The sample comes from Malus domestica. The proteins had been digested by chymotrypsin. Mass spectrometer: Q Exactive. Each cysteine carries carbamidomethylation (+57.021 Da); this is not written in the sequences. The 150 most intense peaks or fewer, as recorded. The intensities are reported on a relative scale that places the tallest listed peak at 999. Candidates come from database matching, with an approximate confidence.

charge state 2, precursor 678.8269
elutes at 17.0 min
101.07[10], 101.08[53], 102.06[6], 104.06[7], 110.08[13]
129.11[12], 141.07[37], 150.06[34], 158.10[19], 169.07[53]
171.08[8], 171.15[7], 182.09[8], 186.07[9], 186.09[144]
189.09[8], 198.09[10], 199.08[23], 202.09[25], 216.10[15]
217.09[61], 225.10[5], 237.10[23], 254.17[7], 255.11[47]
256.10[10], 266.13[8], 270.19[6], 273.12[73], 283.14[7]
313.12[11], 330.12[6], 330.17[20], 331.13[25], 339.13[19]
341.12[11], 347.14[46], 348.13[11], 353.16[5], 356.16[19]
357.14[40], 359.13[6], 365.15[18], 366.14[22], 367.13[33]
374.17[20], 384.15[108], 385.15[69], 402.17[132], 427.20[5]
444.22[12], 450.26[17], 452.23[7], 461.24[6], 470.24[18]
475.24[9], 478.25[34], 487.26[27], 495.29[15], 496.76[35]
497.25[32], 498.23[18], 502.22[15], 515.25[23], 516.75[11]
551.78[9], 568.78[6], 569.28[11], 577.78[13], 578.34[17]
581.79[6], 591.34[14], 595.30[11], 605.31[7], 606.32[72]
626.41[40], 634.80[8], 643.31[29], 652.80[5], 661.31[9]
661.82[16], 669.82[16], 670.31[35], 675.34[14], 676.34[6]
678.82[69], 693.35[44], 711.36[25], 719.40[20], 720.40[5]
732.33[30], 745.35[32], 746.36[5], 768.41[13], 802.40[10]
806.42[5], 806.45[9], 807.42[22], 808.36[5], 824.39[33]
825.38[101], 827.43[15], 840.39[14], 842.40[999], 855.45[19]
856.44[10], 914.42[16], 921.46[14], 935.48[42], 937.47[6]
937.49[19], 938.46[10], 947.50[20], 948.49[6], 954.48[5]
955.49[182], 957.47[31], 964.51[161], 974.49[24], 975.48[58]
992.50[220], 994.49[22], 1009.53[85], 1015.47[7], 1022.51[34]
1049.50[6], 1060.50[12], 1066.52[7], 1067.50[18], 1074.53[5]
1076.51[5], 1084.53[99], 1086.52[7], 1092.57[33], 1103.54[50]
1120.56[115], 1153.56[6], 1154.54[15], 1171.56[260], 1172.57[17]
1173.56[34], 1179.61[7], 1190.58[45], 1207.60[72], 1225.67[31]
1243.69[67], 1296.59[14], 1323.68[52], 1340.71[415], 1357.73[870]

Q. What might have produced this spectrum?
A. ANSEIPRSHQSM
Probability correct: 0.98
Also possible: none in contention

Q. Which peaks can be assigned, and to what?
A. 842.40 = y7 | 1171.56 = y10 | 992.50 = b9 | 955.49 = y8 | 964.51 = a9 | 402.17 = b4 | 1120.56 = b10 | 384.15 = b4-H2O | 825.38 = y7-NH3 | 1084.53 = y9 | 273.12 = b3 | 606.32 = internal PRSHQ | 1207.60 = b11 | 678.82 = prec++ | 975.48 = b9-NH3 | 1103.54 = b10-NH3 | 255.11 = b3-H2O | 347.14 = y3-H2O | 1190.58 = b11-NH3 | 693.35 = internal PRSHQS | 670.31 = prec-NH3++ | 496.76 = b9++ | 478.25 = internal PRSH | 824.39 = y7-H2O | 745.35 = y6 | 643.31 = y11++ | 487.26 = a5 | 974.49 = b9-H2O | 515.25 = b5 | 374.17 = a4 | 330.17 = internal SEI | 1067.50 = y9-NH3 | 365.15 = y3 | 1172.57 = y10 13C | 669.82 = prec-H2O++ | 1154.54 = y10-NH3 | 768.41 = b7 | 595.30 = b11-H2O++ | 938.46 = y8-NH3 | 551.78 = b10-H2O++ | 634.80 = y11-NH3++ | 1066.52 = y9-H2O | 1153.56 = y10-H2O | 937.47 = y8-H2O | 353.16 = internal SHQ